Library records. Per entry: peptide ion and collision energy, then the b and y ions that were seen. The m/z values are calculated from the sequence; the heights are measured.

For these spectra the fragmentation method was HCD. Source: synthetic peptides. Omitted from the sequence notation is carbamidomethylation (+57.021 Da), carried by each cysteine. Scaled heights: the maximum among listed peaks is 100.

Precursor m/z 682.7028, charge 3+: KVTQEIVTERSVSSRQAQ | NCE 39
147.076 14 y1
218.114 4 y2
228.171 11 b2
329.218 3 b3
346.172 2 y3
502.273 4 y4
509.773 17 y9^2
586.320 3 b5
589.305 4 y5
624.818 9 y11^2
674.352 15 y12^2
676.337 9 y6
730.894 28 y13^2
772.918 3 b14^2
775.406 5 y7
795.416 30 y14^2
859.445 23 y15^2
862.438 17 y8
909.969 100 y16^2
959.503 36 y17^2
1028.562 6 b9

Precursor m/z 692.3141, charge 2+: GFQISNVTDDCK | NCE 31
147.113 4 y1
205.097 28 b2
307.143 39 y2
333.156 55 b3
422.170 16 y3
446.240 5 b4
533.272 2 b5
537.197 11 y4
590.269 1 y10^2
638.245 50 y5
737.313 18 y6
746.383 2 b7
851.356 24 y7
938.388 100 y8
1051.472 52 y9
1179.531 6 y10

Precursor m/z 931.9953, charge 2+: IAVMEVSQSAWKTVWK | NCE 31
147.113 31 y1
185.128 96 b2
284.197 91 b3
333.192 82 y2
415.237 11 b4
432.261 14 y3
533.308 34 y4
544.280 35 b5
610.825 10 y10^2
643.348 13 b6
660.359 11 y11^2
661.403 30 y5
716.369 5 b13^2
724.880 7 y12^2
730.380 6 b7
790.401 29 y13^2
839.935 19 y14^2
847.482 27 y6
875.453 10 y15^2
918.520 26 y7
945.471 4 b9
1005.552 38 y8
1133.610 20 y9
1220.642 100 y10
1319.711 45 y11
1431.730 12 b13
1448.753 32 y12
1530.798 12 b14
1579.794 26 y13

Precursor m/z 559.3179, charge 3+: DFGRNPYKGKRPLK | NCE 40
147.113 14 y1
260.197 3 y2
263.103 6 b2
295.638 8 b5^2
320.124 1 b3
344.164 5 b6^2
349.737 6 y6^2
357.250 9 y3
413.785 7 y7^2
476.225 14 b4
513.351 9 y4
518.254 1 b9^2
543.843 3 y9^2
590.268 88 b5
600.864 2 y10^2
641.446 9 y5
660.352 4 b11^2
678.915 1 y11^2
687.321 4 b6
698.467 100 y6
707.425 25 y12^2
708.878 2 b12^2
765.420 3 b13^2
780.960 2 y13^2
826.562 48 y7
850.384 15 b7
978.479 3 b8
989.625 5 y8
1086.678 2 y9